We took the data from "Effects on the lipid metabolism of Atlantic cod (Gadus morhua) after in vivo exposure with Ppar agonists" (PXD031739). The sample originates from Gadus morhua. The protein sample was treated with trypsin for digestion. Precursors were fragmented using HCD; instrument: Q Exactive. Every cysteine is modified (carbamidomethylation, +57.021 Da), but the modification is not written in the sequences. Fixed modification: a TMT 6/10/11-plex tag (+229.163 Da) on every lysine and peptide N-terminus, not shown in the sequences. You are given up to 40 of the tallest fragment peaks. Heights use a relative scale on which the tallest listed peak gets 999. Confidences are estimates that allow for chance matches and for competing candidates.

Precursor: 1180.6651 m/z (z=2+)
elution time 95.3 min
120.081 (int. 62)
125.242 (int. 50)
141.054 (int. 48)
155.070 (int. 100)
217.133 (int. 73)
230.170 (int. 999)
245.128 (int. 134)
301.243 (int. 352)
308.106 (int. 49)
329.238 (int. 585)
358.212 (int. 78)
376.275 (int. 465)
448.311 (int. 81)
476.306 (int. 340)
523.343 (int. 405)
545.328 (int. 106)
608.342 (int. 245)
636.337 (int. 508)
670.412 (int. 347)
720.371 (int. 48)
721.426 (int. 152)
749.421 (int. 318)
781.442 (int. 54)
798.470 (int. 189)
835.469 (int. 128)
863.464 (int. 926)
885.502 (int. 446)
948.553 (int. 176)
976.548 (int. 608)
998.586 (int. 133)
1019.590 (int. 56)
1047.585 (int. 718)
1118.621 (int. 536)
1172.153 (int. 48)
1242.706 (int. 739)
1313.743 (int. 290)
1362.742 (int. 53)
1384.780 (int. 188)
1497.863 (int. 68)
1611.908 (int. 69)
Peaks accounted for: 376.275 (y1 +K); 523.343 (y2 +F); 670.412 (y3 +F); 798.470 (y4 +Q); 885.502 (y5 +S); 998.586 (y6 +I); 1242.706 (y8 +PF); 1313.743 (y9 +A); 1384.780 (y10 +A); 1497.863 (y11 +L); 1611.908 (y12 +N); 329.238 (b1 +V); 476.306 (b2 +F); 636.337 (b3 +C); 749.421 (b4 +L); 863.464 (b5 +N); 976.548 (b6 +L); 1047.585 (b7 +A); 1118.621 (b8 +A); 1362.742 (b10 +PF); 781.442 (y4-NH3); 301.243 (a1); 448.311 (a2); 608.342 (a3); 721.426 (a4); 835.469 (a5); 948.553 (a6); 1019.590 (a7); 1172.153 (precursor-NH3++); 217.133 (internal-PF-CO); 245.128 (internal-PF); 308.106 (internal-FC); 358.212 (internal-PFI); 720.371 (internal-PFISQF); 120.081 (imm F); 230.170 (intact tag)
ID: VFCLNLAAPFISQFFK
Confidence: near certain
Close rivals: nothing close
Modifications: only the fixed ones; Calculated mass: 2359.3168 Da; Error: -0.5 ppm; Intensity explained: 97%; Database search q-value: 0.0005; From protein: adenosine kinase (ADK, A0A8C5FRT5); Position in protein: 227-242